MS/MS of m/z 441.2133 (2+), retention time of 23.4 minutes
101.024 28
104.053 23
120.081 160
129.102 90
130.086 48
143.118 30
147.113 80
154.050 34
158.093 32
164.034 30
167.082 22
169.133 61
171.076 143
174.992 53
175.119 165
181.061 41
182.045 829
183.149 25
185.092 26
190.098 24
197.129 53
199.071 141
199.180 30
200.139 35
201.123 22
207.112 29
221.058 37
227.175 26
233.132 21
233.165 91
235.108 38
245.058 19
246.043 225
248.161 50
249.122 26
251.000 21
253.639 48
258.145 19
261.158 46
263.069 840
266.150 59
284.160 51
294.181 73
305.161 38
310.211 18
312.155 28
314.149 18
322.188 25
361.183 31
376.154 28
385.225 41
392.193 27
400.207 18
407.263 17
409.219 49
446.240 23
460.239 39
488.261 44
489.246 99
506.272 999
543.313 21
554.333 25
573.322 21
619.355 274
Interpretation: DM[Oxidation]IPSFR
Certainty: tentative, 50%
Other possibilities: DM[Oxidation]LPSFR (tentative, 50%)
Measured neutral mass: 880.412 Da
Marked peaks, assuming the first:
175.12  y1
322.19  y2
409.22  y3
506.27  y4
253.64  y4 2+
619.36  y5
263.07  b2
376.15  b3
158.09  y1-NH3
305.16  y2-NH3
392.19  y3-NH3
488.26  y4-H2O
489.25  y4-NH3
199.07  b2-CH4SO
245.06  b2-H2O
312.16  b3-CH4SO
167.08  internal-PS-H2O
185.09  internal-PS
207.11  internal-SF-CO
235.11  internal-SF
104.05  immonium M
120.08  immonium F

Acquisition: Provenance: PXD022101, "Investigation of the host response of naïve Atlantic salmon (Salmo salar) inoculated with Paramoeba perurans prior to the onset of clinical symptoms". Taxonomy: Salmo salar. Conditions of this sample: material: blood serum. Digestion protease: trypsin. Precursors were fragmented using HCD; instrument: Q Exactive.